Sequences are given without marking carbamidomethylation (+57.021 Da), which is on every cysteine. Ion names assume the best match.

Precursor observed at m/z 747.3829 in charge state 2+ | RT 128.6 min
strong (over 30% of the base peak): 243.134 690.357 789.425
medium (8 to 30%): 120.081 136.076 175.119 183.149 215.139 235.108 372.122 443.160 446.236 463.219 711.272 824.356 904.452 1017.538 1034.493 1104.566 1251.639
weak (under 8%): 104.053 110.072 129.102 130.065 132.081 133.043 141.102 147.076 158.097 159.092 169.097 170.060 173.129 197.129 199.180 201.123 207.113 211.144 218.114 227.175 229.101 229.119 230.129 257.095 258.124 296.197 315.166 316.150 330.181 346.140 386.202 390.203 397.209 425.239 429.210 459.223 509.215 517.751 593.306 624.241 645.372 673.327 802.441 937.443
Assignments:
ion	m/z
y6	690.36
y7	789.43
b2	243.13
y8	904.45
immonium F	120.08
a2	215.14
y4	446.24
y10	1104.57
y1	175.12
y9	1017.54
int. FSLD	463.22
y11	1251.64
int. FS	235.11
int. SL	201.12
y4-NH3	429.21
int. SLD	316.15
b4-H2O	459.22
b3	390.20
y6-NH3	673.33
y5	593.31
int. SL-CO	173.13
int. FS-CO	207.11
int. VP	197.13
int. LD	229.12
int. LDVP	425.24
Best candidate: LEFSLDVPFPSSR
How sure: 0.99
Lower-ranked matches: none
Formula: C69H104N16O21
Calculated mass: 1492.7562 Da
Precursor error: -3.3 ppm
Share of listed intensity explained: 64%
Bond coverage: 9 of 12
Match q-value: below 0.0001
Protein match: L antigen family member 3 (LOC127370862, A0A8P4KQI1)
Position in protein: 11-23
Protein's organism: Dicentrarchus labrax
Neutral mass: 1492.751 Da
Another precursor seems to contribute: CLDAPILSDSSCR (2+, m/z 747.34): y4 509.22, y5 624.24, y6 711.27, y7 824.36, y8 937.44, y9 1034.49

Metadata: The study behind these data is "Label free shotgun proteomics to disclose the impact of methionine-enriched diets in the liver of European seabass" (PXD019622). Source species: Dicentrarchus labrax. Peptides were generated by digestion with trypsin. For these measurements the instrument was Q Exactive.